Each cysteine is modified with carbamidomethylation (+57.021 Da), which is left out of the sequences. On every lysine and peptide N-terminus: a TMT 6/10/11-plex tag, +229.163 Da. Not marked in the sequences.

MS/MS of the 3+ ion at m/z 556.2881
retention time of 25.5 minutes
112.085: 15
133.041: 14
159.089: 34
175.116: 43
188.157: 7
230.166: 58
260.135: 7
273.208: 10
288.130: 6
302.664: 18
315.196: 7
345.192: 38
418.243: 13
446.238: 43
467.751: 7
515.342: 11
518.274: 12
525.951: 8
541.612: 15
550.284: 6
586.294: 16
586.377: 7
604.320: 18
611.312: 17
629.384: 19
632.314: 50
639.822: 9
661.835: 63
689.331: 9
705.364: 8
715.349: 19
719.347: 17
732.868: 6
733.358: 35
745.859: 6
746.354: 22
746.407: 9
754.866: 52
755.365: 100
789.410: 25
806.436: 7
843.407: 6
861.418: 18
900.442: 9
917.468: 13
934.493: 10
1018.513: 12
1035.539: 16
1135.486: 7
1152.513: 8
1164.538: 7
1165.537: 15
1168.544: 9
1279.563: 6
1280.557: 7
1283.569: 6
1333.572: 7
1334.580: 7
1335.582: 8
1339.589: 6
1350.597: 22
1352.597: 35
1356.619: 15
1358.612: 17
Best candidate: DTWTQCNKR
Estimated confidence: 99%
Other possibilities: -
Elemental formula: C65[13C]8H117N19[15N]2O21S
Theoretical neutral mass: 1665.8663 Da
Explained intensity: 57%
Cleavages seen: 7 of 8
Species: Mus musculus
Observed mass: 1665.842 Da
Order taken from the database: C6-N7
Assigned peaks: [(112.085, "imm R-NH3"), (133.041, "imm C(cam)"), (159.089, "imm W"), (175.116, "y1"), (230.166, "cleaved tag"), (260.135, "TW-CO internal"), (288.130, "TW internal"), (315.196, "y3-NH3++"), (345.192, "b1"), (418.243, "a2"), (446.238, "b2"), (467.751, "y5++"), (515.342, "y2-NH3"), (518.274, "y6++"), (550.284, "parent-H2O+++"), (604.320, "a3"), (611.312, "y7++"), (629.384, "y3-NH3"), (632.314, "b3"), (661.835, "y8++"), (705.364, "a4"), (715.349, "b4-H2O"), (733.358, "b4"), (789.410, "y4-NH3"), (806.436, "y4"), (843.407, "b5-H2O"), (861.418, "b5"), (917.468, "y5-NH3"), (934.493, "y5"), (1018.513, "y6-NH3"), (1035.539, "y6"), (1135.486, "b7")]

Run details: The sample under study is from Mus musculus. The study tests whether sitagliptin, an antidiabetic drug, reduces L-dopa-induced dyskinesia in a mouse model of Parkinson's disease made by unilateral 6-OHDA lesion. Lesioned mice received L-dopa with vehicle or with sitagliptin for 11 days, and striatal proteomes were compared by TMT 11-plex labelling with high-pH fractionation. Enzyme used for proteolysis: trypsin. Fragmentation by HCD; spectra measured on Orbitrap Exploris 240.